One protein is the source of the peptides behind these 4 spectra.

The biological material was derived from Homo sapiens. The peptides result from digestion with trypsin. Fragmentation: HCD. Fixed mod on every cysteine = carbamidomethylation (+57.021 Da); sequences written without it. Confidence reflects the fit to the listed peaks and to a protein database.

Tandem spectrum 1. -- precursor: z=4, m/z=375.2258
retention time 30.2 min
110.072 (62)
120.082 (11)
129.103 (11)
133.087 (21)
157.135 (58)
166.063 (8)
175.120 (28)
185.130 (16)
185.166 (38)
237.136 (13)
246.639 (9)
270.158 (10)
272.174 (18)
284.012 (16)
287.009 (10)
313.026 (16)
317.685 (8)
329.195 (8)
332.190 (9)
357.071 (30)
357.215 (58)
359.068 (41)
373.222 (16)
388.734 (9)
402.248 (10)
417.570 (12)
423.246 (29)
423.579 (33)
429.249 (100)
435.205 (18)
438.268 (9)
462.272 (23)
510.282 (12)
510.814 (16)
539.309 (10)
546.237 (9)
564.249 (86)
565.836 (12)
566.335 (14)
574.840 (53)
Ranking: {"IVHQVRAAIHTPR": "very strong"}
Ion assignments:
immonium H 110.07
internal AI-CO 157.14
y1 175.12
internal AI 185.13
a2 185.17
internal VH 237.14
y4-H2O(2+) 246.64
y2 272.17
y3 373.22
y11(3+) 429.25
b8(2+) 438.27
y12(3+) 462.27
y4 510.28
y9(2+) 510.81
y10-H2O(2+) 565.84
y10-H2O(2+) M+1 566.34
y10(2+) 574.84

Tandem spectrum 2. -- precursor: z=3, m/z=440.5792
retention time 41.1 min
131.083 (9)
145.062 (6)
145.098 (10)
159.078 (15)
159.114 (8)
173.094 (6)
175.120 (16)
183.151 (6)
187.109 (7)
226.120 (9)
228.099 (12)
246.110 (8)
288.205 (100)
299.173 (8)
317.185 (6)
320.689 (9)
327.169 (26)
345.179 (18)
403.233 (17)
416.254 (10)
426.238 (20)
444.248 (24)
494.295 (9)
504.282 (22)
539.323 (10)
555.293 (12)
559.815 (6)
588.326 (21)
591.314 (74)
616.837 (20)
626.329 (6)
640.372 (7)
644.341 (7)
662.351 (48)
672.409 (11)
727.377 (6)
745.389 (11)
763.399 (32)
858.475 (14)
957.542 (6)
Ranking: {"TGSVVLTASTDLR": "very strong"}
Ion assignments:
a2 131.08
internal GS 145.06
internal TA-CO 145.10
b2 159.08
internal SV-CO 159.11
internal TA 173.09
y1 175.12
internal SV 187.11
b3-H2O 228.10
b3 246.11
y2 288.21
a4 317.19
b4-H2O 327.17
b4 345.18
y3 403.23
a5 416.25
b5-H2O 426.24
b5 444.25
y4 504.28
b6-H2O 539.32
y5 591.31
b7-H2O 640.37
y6-H2O 644.34
y6 662.35
y7-H2O 745.39
y7 763.40
y8-H2O 858.48
y9-H2O 957.54

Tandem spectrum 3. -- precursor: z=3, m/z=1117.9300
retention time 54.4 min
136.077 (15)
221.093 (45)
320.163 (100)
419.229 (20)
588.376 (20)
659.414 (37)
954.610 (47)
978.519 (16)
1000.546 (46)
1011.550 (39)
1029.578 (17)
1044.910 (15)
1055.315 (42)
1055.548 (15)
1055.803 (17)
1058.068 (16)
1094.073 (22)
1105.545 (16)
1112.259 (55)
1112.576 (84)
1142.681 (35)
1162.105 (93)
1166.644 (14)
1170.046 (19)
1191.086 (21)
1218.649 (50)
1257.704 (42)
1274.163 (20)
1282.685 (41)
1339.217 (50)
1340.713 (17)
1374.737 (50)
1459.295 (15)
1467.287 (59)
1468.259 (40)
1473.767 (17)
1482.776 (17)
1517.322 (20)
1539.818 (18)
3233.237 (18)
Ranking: {"GYVVGQALQLHADVENQSGKDTSPVVASLLQK": "very strong"}
Ion assignments:
immonium Y 136.08
b2 221.09
b3 320.16
b4 419.23
y5 588.38
y6 659.41
y9 954.61
y19(2+) 1000.55
b10-H2O 1011.55
b10 1029.58
y20(2+) 1058.07
b21(2+) 1105.55
prec-NH3(3+) 1112.26
y11 1142.68
y22(2+) 1162.11
b11 1166.64
b23-NH3(2+) 1191.09
y23(2+) 1218.65
y12 1257.70
y24-NH3(2+) 1274.16
y24(2+) 1282.69
y25(2+) 1339.22
y26(2+) 1374.74
y28(2+) 1467.29
b29-H2O(2+) 1473.77
b29(2+) 1482.78

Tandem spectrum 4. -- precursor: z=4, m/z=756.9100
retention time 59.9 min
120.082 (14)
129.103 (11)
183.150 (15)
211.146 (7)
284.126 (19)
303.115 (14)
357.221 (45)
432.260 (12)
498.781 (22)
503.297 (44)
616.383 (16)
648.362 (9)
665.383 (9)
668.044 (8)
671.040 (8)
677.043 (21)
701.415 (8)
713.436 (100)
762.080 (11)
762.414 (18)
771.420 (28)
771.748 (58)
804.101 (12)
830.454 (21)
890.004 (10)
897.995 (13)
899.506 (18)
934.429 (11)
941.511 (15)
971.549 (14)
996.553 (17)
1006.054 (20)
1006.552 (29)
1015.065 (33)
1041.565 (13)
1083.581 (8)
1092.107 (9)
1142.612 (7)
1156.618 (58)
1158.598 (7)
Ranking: {"GRVQLFEISLSHGRVVYSPGEPLAGTVR": "strong"}
Ion assignments:
immonium F 120.08
internal PL-CO 183.15
internal PL 211.15
internal PGE 284.13
y7(2+) 357.22
y4 432.26
y10(2+) 498.78
y5 503.30
y6 616.38
b18(3+) 677.04
b6 701.42
y7 713.44
b21(3+) 771.42
b21(3+) M+1 771.75
b7 830.45
b16(2+) 890.00
y17(2+) 898.00
y9 899.51
y18(2+) 941.51
b17(2+) 971.55
y10 996.55
b18-H2O(2+) 1006.05
b18-NH3(2+) 1006.55
b18(2+) 1015.07
y20(2+) 1041.57
y11 1083.58
b20(2+) 1092.11
b21(2+) 1156.62

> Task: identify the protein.
Arrestin domain-containing protein 1 (ARRDC1, Q8N5I2).

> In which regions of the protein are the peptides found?
GRVQLFEISLSHGRVVYSPGEPLAGTVR (2-29), IVHQVRAAIHTPR (107-119), TGSVVLTASTDLR (163-175), GYVVGQALQLHADVENQSGKDTSPVVASLLQK (176-207).

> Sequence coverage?
That is 86 of 433 residues, so 20%.